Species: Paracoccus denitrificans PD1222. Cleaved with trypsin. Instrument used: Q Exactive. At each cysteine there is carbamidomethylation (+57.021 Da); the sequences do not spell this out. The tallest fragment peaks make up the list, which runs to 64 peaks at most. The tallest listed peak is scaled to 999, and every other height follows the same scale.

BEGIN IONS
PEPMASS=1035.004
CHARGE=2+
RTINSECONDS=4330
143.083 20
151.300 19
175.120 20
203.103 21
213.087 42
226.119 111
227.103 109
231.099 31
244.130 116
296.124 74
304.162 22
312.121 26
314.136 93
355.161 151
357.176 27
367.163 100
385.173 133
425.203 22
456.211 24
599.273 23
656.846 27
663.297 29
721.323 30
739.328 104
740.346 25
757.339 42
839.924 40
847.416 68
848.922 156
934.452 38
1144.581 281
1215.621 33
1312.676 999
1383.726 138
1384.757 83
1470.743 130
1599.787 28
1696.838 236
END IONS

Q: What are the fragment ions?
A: 1312.676 y12; 1144.581 y10; 1696.838 y16; 848.922 y16 2+; 355.161 b4-H2O; 1383.726 y13; 385.173 internal-PESA; 1470.743 y14; 244.130 b3; 226.119 b3-H2O; 227.103 internal-EP; 739.328 b8-H2O; 314.136 internal-PES; 296.124 internal-PES-H2O; 847.416 y7; 757.339 b8; 213.087 internal-TE-H2O; 839.924 y16-H2O 2+; 934.452 y8; 1215.621 y11; 231.099 internal-TE; 663.297 y5; 1599.787 y15; 656.846 y12 2+; 599.273 b6; 304.162 y2; 203.103 internal-TE-CO; 143.083 b2; 175.120 y1

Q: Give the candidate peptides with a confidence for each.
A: AATEPESAPAPLSALTEEER - very high, 99%

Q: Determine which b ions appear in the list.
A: b2, b3, b6 and b8.

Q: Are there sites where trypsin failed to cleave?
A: Missed sites: 0.

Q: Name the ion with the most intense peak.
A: m/z 1312.676 = y12; the last 12 residues (PAPLSALTEEER), charge 1+.

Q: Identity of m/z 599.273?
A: The ion observed at m/z 599.273 is b6. It represents the first 6 residues (AATEPE), charge 1+.